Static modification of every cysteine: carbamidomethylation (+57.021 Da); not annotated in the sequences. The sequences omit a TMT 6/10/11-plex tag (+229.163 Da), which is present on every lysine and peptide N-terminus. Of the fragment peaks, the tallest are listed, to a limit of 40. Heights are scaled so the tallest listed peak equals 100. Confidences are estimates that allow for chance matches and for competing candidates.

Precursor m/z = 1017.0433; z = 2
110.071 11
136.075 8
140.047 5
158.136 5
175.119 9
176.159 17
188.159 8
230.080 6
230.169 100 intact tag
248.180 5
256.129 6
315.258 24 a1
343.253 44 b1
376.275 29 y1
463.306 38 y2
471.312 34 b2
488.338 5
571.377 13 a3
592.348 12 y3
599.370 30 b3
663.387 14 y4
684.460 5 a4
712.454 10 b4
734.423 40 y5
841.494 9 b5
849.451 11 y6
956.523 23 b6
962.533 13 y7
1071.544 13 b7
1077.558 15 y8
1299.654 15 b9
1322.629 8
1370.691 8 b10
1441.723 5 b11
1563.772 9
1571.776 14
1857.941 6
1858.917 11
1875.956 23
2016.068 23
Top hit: LQQLEDDLDAAESK, almost certain
Mods: only the fixed ones; Molecular formula: C81[13C]8H147N19[15N]2O32; Monoisotopic mass: 2032.0730 Da; Precursor mass error: -0.5 ppm; Backbone bonds with an ion: 13 of 13; Protein: Tropomyosin (NEMVEDRAFT_v1g237239, Q6S5G5); Protein positions: 50-63; Species: Nematostella vectensis; Measured neutral mass: 2032.072 Da; Termini: one end was not made by the enzyme; Order taken from the database: none

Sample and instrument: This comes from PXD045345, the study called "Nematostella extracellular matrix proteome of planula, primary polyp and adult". Source species: Nematostella vectensis. Protein cleavage by trypsin. Mass spectrometer: Q Exactive.